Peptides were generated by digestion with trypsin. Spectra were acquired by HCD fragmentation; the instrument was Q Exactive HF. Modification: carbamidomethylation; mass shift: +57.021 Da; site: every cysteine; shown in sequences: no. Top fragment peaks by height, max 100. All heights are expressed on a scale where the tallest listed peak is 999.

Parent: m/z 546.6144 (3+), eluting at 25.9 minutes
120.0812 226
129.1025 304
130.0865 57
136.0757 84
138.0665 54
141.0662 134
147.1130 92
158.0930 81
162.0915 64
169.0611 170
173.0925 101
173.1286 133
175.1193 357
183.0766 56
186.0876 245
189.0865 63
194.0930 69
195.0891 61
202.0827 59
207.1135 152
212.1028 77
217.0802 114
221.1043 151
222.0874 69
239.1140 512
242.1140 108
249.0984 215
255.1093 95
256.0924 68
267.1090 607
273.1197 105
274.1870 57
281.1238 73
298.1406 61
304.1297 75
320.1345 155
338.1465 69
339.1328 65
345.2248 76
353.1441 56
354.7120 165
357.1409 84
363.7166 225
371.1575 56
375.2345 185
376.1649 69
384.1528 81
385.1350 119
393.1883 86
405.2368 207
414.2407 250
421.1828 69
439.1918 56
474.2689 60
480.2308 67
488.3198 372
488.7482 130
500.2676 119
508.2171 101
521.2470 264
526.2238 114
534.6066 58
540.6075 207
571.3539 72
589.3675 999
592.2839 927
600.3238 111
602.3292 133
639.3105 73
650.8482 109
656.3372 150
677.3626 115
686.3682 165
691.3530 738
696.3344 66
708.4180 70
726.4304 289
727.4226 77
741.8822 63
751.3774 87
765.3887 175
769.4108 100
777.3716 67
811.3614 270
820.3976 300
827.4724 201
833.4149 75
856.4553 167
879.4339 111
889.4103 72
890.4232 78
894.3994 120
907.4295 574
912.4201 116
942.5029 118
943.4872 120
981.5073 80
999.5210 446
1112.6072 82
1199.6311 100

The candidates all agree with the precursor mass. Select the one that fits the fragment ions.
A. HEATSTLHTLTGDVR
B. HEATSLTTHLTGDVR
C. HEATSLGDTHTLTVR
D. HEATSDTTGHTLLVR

C (HEATSLGDTHTLTVR). Matching b and y ions: 11 for A, 14 for B, 25 for C and 11 for D.

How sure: firm
Fragment matches: 158.0930 is y1-NH3+ | 173.0925 is internal AT | 175.1193 is y1+ | 189.0865 is internal TS | 217.0802 is internal DT | 239.1140 is a2+ | 249.0984 is b2-H2O+ | 267.1090 is b2+ | 274.1870 is y2+ | 320.1345 is b3-H2O+ | 338.1465 is b3+ | 354.7120 is y6-H2O++ | 363.7166 is y6++ | 375.2345 is y3+ | 405.2368 is y7-H2O++ | 414.2407 is y7++ | 421.1828 is b4-H2O+ | 439.1918 is b4+ | 488.3198 is y4+ | 500.2676 is y9++ | 508.2171 is b5-H2O+ | 526.2238 is b5+ | 540.6075 is precursor-H2O+++ | 571.3539 is y5-H2O+ | 589.3675 is y5+ | 600.3238 is y11++ | 639.3105 is b6+ | 650.8482 is y12++ | 677.3626 is y13-H2O++ | 686.3682 is y13++ | 696.3344 is b7+ | 708.4180 is y6-H2O+ | 726.4304 is y6+ | 741.8822 is y14-H2O++ | 811.3614 is b8+ | 827.4724 is y7+ | 894.3994 is b9-H2O+ | 912.4201 is b9+ | 942.5029 is y8+ | 981.5073 is y9-H2O+ | 999.5210 is y9+ | 1112.6072 is y10+ | 1199.6311 is y11+